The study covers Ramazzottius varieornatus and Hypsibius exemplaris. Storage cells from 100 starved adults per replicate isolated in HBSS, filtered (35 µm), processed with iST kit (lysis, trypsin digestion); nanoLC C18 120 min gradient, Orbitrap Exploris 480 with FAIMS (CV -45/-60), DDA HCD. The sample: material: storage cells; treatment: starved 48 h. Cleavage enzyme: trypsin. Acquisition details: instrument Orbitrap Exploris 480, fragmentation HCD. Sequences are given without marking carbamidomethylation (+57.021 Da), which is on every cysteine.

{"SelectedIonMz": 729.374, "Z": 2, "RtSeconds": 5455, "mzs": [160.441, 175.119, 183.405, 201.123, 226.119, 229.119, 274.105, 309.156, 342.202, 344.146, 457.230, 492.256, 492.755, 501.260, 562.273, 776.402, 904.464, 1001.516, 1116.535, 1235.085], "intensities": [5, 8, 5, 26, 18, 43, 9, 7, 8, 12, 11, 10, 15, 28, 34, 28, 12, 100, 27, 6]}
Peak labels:
m/z 175.119: y1
m/z 201.123: a2
m/z 226.119: int. PQ
m/z 229.119: b2
m/z 342.202: b3
m/z 344.146: int. DID
m/z 457.230: b4
m/z 492.256: y8-H2O 2+
m/z 492.755: y8-NH3 2+
m/z 501.260: y8 2+
m/z 562.273: y4
m/z 776.402: y6
m/z 904.464: y7
m/z 1001.516: y8
m/z 1116.535: y9
Plausible peptides:
1. LDIDPQTISWNR 99%
Formula: C64H100N18O21 | Cleavages seen: 7 of 11 | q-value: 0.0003 | Measured neutral mass: 1456.733 Da